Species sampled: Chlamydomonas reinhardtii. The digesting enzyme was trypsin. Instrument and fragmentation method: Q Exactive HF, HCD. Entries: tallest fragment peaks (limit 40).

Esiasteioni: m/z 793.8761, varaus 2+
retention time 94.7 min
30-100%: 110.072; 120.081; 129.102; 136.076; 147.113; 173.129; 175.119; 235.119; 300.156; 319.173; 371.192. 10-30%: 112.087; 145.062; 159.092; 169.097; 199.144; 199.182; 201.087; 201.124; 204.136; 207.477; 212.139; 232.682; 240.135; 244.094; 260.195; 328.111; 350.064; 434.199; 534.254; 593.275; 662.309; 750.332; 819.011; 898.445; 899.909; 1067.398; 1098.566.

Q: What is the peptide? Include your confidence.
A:
- SGNTEVTHVLDDGSR, 99%

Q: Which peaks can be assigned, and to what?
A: 110.072: H immonium, 112.087: R-NH3 immonium, 145.062: b(2), 175.119: y(1), 319.173: y(3), 434.199: y(4), 662.309: y(6), 898.445: y(8), 1098.566: y(10)